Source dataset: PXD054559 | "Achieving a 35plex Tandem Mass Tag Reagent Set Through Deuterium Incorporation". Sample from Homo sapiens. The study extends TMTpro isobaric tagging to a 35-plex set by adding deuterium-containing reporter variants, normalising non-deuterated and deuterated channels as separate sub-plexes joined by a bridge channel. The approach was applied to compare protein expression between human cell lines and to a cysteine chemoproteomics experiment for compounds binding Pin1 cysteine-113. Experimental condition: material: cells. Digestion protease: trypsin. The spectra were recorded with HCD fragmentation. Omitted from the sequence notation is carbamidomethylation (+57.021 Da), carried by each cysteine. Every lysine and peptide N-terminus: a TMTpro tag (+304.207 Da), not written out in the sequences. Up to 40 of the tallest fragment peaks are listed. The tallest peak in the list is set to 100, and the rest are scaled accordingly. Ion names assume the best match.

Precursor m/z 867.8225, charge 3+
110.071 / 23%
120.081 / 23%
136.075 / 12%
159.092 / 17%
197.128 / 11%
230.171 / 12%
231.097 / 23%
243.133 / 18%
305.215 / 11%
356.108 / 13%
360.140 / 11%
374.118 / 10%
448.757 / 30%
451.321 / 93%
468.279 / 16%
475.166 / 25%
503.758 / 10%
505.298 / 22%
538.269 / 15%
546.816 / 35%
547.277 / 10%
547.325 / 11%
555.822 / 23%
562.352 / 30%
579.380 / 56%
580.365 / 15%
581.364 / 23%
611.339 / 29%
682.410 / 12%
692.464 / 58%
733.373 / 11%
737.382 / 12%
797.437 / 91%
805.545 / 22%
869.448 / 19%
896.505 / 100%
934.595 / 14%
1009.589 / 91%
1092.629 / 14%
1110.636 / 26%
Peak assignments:
- imm(Y), 136.075
- internal TE, 231.097
- internal LE, 243.133
- tag ion, 305.215
- internal EED-H2O, 356.108
- internal TEE, 360.140
- internal EED, 374.118
- y1, 451.321
- b1, 468.279
- internal TEED, 475.166
- y2-NH3, 562.352
- y2, 579.380
- b2, 581.364
- b3, 682.410
- y3, 692.464
- b4, 797.437
- y4, 805.545
- b5, 896.505
- y5, 934.595
- b6, 1009.589
- b7-H2O, 1092.629
- b7, 1110.636
Plausible peptides:
* YITDVLTEEDALEILQK (99%)
Modifications: only the fixed ones; Molecular formula: C105[13C]14H195N21[15N]4O38; Calculated mass: 2600.4446 Da; Precursor mass error: +0.4 ppm; Protein match: Mitochondrial enolase superfamily member 1 (ENOSF1, Q7L5Y1); Position in protein: 154-170; Residues whose order the peaks leave open: E8-L12